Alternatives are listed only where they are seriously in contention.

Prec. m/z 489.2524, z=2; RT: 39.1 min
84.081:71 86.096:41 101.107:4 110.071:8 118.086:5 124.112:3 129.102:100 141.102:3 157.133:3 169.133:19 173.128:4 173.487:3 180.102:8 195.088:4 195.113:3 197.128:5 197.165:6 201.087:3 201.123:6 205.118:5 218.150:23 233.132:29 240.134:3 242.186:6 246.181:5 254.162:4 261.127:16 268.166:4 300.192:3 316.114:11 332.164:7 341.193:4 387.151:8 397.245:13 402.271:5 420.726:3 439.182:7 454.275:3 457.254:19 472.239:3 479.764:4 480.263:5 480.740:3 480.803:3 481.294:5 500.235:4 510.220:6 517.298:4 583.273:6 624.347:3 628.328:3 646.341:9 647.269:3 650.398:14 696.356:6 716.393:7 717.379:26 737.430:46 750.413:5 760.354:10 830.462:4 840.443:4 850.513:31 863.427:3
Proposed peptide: M(+15.99)LAEDAIKA (0.99)
Modified residues: oxidation on M1 | Elemental formula: C41H72N10O15S | Error: +0.3 ppm | Bonds covered: 7 of 8 | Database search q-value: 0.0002 | Taxon: Homo sapiens | Order not shown by the fragments: K8-A9
Fragment ions:
84.081 71 Imm-K-NH3
86.096 41 Imm-L/I
101.107 4 Imm-K
110.071 8 ?
118.086 5 ?
124.112 3 ?
129.102 100 ?
141.102 3 ?
157.133 3 ?
169.133 19 ?
173.128 4 ?
173.487 3 ?
180.102 8 ?
195.088 4 ?
195.113 3 ?
197.128 5 b2-CH4SO
197.165 6 ?
201.087 3 ?
201.123 6 y2-NH3
205.118 5 ?
218.150 23 y2
233.132 29 a2
240.134 3 ?
242.186 6 ?
246.181 5 ?
254.162 4 ?
261.127 16 b2
268.166 4 b3-CH4SO
300.192 3 ?
316.114 11 int(AED)
332.164 7 b3
341.193 4 ?
387.151 8 int(AEDA)
397.245 13 ?
402.271 5 y4
420.726 3 ?
439.182 7 ?
454.275 3 ?
457.254 19 parent-CH4SO^2
472.239 3 ?
479.764 4 ?
480.263 5 ?
480.740 3 parent-NH3^2
480.803 3 ?
481.294 5 ?
500.235 4 ?
510.220 6 ?
517.298 4 y5
583.273 6 b6-CH4SO
624.347 3 ?
628.328 3 y6-H2O
646.341 9 y6
647.269 3 b6
650.398 14 ?
696.356 6 b7-CH4SO
716.393 7 ?
717.379 26 y7
737.430 46 ?
750.413 5 ?
760.354 10 b7
830.462 4 y8
840.443 4 ?
850.513 31 ?
863.427 3 ?

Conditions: The material is from Homo sapiens. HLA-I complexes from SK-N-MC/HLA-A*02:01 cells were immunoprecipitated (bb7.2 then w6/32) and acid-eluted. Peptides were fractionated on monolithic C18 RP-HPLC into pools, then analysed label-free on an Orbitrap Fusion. Recorded for this sample: run type: fraction series; strain: SK-N-MC expressing HLA-A*02:01; material: cells; health: Ewing sarcoma; treatment: interferon gamma; dose: 100 IU/mL; time: 24 h; extract: HLA class I peptides (bb7.2 immunoprecipitation); fraction: 6. Protease treatment was omitted before the peptides were measured. The measurements used Orbitrap Fusion as the mass spectrometer and HCD for fragmentation.